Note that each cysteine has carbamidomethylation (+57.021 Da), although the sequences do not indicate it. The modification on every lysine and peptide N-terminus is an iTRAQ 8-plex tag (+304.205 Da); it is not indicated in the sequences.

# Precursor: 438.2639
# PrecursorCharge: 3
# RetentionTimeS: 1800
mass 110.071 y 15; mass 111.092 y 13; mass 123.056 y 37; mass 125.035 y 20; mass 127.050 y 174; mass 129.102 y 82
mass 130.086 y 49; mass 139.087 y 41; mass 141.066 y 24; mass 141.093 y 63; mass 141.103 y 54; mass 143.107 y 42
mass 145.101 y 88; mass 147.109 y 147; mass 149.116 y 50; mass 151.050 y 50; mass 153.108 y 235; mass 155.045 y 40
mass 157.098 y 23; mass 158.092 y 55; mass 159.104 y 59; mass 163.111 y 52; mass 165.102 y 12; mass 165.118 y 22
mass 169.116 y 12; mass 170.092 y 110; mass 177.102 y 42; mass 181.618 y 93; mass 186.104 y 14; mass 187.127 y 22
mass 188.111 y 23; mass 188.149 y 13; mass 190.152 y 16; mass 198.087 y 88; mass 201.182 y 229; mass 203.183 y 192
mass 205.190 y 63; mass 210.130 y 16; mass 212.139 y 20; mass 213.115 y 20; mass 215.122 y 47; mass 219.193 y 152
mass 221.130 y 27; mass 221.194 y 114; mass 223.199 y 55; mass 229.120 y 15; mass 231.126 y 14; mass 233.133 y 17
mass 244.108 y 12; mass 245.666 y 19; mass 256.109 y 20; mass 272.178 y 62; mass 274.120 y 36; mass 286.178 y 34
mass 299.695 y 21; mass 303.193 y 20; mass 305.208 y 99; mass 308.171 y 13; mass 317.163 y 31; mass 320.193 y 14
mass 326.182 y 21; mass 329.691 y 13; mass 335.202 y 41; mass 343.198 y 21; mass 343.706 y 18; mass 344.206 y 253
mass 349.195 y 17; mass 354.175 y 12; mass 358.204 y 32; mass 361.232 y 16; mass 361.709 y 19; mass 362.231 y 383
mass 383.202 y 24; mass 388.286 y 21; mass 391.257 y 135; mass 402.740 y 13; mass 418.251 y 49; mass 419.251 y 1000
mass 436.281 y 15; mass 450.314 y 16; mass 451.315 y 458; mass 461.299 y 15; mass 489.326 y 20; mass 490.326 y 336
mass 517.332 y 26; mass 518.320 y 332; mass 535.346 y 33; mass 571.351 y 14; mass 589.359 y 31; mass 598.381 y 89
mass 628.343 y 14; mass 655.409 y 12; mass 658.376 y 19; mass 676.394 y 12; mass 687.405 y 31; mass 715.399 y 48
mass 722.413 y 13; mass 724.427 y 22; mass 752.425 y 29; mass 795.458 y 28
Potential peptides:
1. GGVAS[-18.0106]GFK [high, 90%]
Mods: dehydration on S5
Elemental formula: C46[13C]14H97N15[15N]2O15
Precursor mass error: -4.7 ppm
Intensity explained: 50%
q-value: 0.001
Neutral mass: 1311.770 Da
Peak identities: 419.251 (b2) | 451.315 (y1) | 362.231 (b1) | 490.326 (a3) | 518.320 (b3) | 127.050 (internal-S[-18.0106]G) | 391.257 (a2) | 305.208 (whole tag) | 598.381 (y2) | 198.087 (internal-AS[-18.0106]G) | 129.102 (internal-GV-CO) | 715.399 (b6) | 123.056 (internal-AS[-18.0106]-H2O) | 687.405 (a6) | 589.359 (b4) | 795.458 (y5) | 141.066 (internal-AS[-18.0106]) | 157.098 (internal-GV) | 724.427 (y4) | 299.695 (y2²⁺) | 658.376 (b5) | 571.351 (b4-H2O) | 655.409 (y3)

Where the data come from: Material from Capra hircus was analysed. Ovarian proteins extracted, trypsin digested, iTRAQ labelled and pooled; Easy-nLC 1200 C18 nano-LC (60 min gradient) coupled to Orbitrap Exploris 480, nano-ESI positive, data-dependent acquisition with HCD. The sample: strain: Anhui white goat; material: ovary; itraq mix: prepubertal and pubertal ovaries. Digested with trypsin.